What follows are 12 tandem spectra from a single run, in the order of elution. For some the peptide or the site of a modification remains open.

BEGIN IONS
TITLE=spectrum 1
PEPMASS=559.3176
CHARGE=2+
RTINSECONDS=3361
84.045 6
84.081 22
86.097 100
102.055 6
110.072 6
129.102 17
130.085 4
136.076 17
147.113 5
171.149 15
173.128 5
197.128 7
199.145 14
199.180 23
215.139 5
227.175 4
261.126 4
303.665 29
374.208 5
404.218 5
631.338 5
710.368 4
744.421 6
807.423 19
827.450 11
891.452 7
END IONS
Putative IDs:
* IIM[Oxidation]LDANLAK: 0.90
Formula: C49H88N12O15S | Bond coverage: 4 of 9 | Residues the ladder does not order: D5-A9
Fragment assignments:
84.081: imm(K-NH3)
86.097: imm(L/I)
129.102: y1-H2O
130.085: y1-NH3
147.113: y1
199.180: a2
227.175: b2
261.126: int IM[Oxidation]
374.208: b3
631.338: y6
744.421: y7
891.452: y8

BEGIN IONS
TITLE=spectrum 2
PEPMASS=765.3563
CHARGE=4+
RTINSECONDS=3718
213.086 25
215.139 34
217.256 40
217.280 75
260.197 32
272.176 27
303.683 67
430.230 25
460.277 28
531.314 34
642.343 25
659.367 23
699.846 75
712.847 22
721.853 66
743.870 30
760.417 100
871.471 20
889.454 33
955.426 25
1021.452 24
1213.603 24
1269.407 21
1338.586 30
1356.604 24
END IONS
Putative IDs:
* EGMSFQSHTLTHPDLSASDQETQAAELK: 0.90
Formula: C128H200N36O49S | Bond coverage: 8 of 27 | Residues the ladder does not order: E1-H12, P13-D19, A25-E26, L27-K28
Fragment assignments:
213.086: int PD
215.139: int TL
260.197: y2
460.277: y4
531.314: y5
642.343: y6-NH3
659.367: y6
760.417: y7
889.454: y8
955.426: b18-NH3++
1021.452: b19++
1338.586: b12-H2O
1356.604: b12

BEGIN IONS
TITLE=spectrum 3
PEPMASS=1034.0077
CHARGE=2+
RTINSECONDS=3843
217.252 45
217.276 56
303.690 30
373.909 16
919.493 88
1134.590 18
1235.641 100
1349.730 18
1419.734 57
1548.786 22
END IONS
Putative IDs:
* GGGPSYEAITSQPFGSIKDR: 0.90
Formula: C90H139N25O31 | Bond coverage: 5 of 19 | Residues the ladder does not order: G1-Y6, A8-I9, S11-Q12, P13-R20
Fragment assignments:
919.493: y8
1134.590: y10
1235.641: y11
1419.734: y13
1548.786: y14

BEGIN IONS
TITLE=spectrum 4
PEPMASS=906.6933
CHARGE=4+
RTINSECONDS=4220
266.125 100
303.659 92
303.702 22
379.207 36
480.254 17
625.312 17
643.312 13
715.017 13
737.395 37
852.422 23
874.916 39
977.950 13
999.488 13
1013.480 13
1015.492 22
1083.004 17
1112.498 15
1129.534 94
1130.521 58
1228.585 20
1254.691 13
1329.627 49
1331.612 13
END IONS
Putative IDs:
* AGHLTYIGNAEVGHDVNFGAGTITVNYDGQNKYK: 0.90
Formula: C160H239N45O52 | Bond coverage: 11 of 33 | Residues the ladder does not order: A1-H3, I7-N17, F18-I23, G29-K34
Fragment assignments:
266.125: b3
379.207: b4
480.254: b5
625.312: b6-H2O
643.312: b6
737.395: y6
852.422: y7
874.916: b17++
1015.492: y8
1083.004: b22-NH3++
1112.498: y9-NH3
1129.534: y9
1228.585: y10
1329.627: y11

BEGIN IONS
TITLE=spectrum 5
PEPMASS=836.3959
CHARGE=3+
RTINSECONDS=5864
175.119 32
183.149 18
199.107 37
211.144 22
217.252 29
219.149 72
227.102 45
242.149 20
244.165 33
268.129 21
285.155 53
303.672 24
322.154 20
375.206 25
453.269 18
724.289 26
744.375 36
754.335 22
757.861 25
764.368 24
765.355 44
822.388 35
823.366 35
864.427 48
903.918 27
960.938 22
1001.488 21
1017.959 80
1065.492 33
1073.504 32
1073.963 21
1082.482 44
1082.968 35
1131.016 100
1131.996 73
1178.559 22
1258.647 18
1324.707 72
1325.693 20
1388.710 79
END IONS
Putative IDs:
* FVPENNYETAIREFMTSSSER: 0.90
Formula: C108H163N29O38S | Bond coverage: 8 of 20 | Residues the ladder does not order: F1-V2, T9-E20
Fragment assignments:
175.119: y1
219.149: a2
757.861: y13++
822.388: y14++
903.918: y15++
960.938: y16++
1017.959: y17++
1073.963: y18-NH3++
1082.482: y18++
1131.016: y19++

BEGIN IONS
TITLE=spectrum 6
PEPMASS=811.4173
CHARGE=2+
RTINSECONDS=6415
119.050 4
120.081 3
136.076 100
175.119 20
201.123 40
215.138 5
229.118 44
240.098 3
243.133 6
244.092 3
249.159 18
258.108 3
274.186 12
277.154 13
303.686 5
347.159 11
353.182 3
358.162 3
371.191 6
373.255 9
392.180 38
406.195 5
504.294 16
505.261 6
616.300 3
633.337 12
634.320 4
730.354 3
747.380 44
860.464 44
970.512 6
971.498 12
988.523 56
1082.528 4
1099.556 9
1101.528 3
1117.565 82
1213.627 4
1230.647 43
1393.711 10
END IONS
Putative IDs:
* DLYLEQLNEMVVR: 0.99
Formula: C71H116N18O23S | Bond coverage: 11 of 12 | Residues the ladder does not order: D1-L2
Fragment assignments:
136.076: imm(Y)
175.119: y1
201.123: a2
215.138: int LE-CO
229.118: b2
240.098: int EQ-H2O
243.133: int LE
244.092: int NE
249.159: int LY-CO
258.108: int EQ
274.186: y2
277.154: int LY
353.182: int LEQ-H2O
371.191: int LEQ
373.255: y3
392.180: b3
406.195: int YLE
504.294: y4
505.261: b4
616.300: b5-H2O
633.337: y5
730.354: y6-NH3
747.380: y6
860.464: y7
970.512: y8-H2O
988.523: y8
1099.556: y9-H2O
1117.565: y9
1213.627: y10-NH3
1230.647: y10
1393.711: y11

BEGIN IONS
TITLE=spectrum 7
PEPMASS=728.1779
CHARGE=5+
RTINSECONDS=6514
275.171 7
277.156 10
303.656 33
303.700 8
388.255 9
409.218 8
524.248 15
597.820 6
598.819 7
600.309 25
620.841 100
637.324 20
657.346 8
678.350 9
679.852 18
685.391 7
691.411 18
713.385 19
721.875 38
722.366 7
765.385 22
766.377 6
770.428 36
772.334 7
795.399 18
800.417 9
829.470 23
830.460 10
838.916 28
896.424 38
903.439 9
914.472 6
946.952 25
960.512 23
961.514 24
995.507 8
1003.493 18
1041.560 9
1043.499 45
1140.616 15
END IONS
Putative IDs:
* VRTENISNQTVIYILSESFSDPDRVQGVNLSR: 0.90
Formula: C156H254N46O54 | Bond coverage: 12 of 31 | Residues the ladder does not order: V1-N5, Q9-I14, P22-R32
Fragment assignments:
600.309: b5
620.841: y11++
678.350: y12++
685.391: a6
713.385: b6
721.875: y13++
795.399: y14++
800.417: b7
838.916: y15++
903.439: y16++
914.472: b8
946.952: y17++
1003.493: y18++

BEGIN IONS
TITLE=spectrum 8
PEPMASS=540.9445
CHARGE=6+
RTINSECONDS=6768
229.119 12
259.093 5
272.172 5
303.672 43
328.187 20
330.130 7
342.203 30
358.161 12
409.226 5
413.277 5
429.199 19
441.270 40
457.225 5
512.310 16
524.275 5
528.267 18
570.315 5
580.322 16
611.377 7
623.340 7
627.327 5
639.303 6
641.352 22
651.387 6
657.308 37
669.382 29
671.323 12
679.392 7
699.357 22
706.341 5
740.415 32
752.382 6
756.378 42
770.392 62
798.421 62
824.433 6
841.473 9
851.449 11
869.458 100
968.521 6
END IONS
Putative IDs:
* DIKPSGTGESPLANLTDWLEVTREDGVKGR: 0.60
Fragment assignments:
229.119: b2
524.275: b5-NH3
623.340: y11++
627.327: b13++
699.357: b7
756.378: b8

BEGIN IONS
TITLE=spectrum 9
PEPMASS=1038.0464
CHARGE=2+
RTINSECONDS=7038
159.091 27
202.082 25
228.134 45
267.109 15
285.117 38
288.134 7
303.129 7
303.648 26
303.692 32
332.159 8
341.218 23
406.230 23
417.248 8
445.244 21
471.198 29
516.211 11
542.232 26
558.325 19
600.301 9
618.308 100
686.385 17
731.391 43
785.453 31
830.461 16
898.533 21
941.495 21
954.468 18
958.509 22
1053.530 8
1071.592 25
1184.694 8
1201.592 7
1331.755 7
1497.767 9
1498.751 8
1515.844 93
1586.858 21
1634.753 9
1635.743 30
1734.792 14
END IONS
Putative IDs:
* NSTWAPSFLIQVLPDGTTK: 0.99
Formula: C95H147N23O29 | Bond coverage: 12 of 18 | Residues the ladder does not order: N1-S2, P6-S7, P14-D15, G16-K19
Fragment assignments:
159.091: imm(W)
202.082: b2
228.134: int QV
285.117: b3-H2O
288.134: int TW
303.129: b3
332.159: int PSF
341.218: int IQV
406.230: y4
445.244: int PSFL
471.198: b4-H2O
542.232: b5-H2O
558.325: int PSFLI
600.301: y6-H2O
618.308: y6
686.385: int PSFLIQ
731.391: y7
830.461: y8
941.495: y9-NH3
958.509: y9
1071.592: y10
1184.694: y11
1331.755: y12
1515.844: y14
1586.858: y15

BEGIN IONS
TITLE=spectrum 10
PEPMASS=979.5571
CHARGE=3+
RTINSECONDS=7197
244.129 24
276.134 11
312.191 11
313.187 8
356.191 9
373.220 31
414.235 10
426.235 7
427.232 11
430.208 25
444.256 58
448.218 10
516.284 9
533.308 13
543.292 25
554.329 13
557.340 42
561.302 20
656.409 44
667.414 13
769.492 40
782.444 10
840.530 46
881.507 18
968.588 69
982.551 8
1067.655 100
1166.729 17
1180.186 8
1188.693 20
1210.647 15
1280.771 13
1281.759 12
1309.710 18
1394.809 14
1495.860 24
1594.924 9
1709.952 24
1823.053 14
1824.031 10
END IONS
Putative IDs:
* TAAFGLPTLNKIDVTNNVVQALVIAPTR: 0.99
Formula: C132H222N36O39 | Bond coverage: 17 of 27 | Residues the ladder does not order: T1-A3, F4-G5, P7-I12, P26-R28
Fragment assignments:
244.129: b3
276.134: int AFG
312.191: int LPT
313.187: int NVV
356.191: y3-NH3
373.220: y3
426.235: int PTLN
427.232: y4-NH3
430.208: b5-H2O
444.256: y4
448.218: b5
533.308: a6
543.292: b6-H2O
554.329: int PTLNK
557.340: y5
561.302: b6
656.409: y6
667.414: int PTLNKI
769.492: y7
840.530: y8
968.588: y9
1067.655: y10
1166.729: y11
1188.693: y22++
1280.771: y12
1394.809: y13
1495.860: y14
1594.924: y15
1709.952: y16

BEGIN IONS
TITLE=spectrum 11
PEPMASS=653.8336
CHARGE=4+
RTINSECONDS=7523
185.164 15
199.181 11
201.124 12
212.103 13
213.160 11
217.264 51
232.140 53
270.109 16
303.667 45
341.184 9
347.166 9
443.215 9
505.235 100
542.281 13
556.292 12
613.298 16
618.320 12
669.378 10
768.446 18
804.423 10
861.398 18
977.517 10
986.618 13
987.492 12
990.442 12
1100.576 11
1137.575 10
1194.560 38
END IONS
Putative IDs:
* ILAEELVPGDVMLIEEGDAISADGR: 0.90
Formula: C112H186N28O41S | Bond coverage: 9 of 24 | Residues the ladder does not order: I1-E5, P8-E15, G17-A19, S21-A22, G24-R25
Fragment assignments:
185.164: int LV-CO
199.181: a2
201.124: int IS
213.160: int LV
232.140: y2
270.109: int PGD
347.166: y3
443.215: int LAEE
505.235: y5
556.292: b5
613.298: int PGDVML
618.320: y6
669.378: b6
768.446: b7
861.398: y9
990.442: y10

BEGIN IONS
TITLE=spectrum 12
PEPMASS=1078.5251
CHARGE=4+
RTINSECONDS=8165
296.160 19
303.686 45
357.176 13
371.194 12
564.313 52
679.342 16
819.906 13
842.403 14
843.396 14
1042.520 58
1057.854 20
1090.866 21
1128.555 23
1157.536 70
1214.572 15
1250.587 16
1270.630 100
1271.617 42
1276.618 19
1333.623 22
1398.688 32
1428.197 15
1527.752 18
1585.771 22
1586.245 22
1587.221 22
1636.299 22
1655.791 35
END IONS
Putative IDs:
* EAIGNNSNELVSLDLDKAESENEAIQEKIDSLYDIFER: 0.90
Formula: C184H292N48O71 | Bond coverage: 11 of 37 | Residues the ladder does not order: E1-G4, N5-V11, S12-D14, L15-A18, E19-Q26, E27-K28, S31-L32, I35-R38
Fragment assignments:
296.160: b3-H2O
357.176: int NEL
371.194: b4
564.313: y4
679.342: y5
819.906: y13-NH3++
842.403: y6
1042.520: y8
1157.536: y9
1214.572: y20++
1270.630: y10
1428.197: y24++
1527.752: y12
1585.771: y27++

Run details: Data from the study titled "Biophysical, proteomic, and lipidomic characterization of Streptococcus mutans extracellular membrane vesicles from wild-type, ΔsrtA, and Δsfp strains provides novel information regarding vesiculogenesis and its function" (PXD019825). Organism of origin: Streptococcus mutans serotype C. Streptococcus mutans wild type and deletion mutants of sortase A and the 4'-phosphopantetheinyl transferase Sfp were compared. These runs are the proteomes of cytoplasmic membrane preparations from each strain. The design tests how the gene deletions change the membrane proteome. Experimental condition: material: cytoplasmic membrane; medium: Terleckyj defined medium; genotype: wild type. The protein sample was treated with trypsin for digestion. MS used: Q Exactive HF.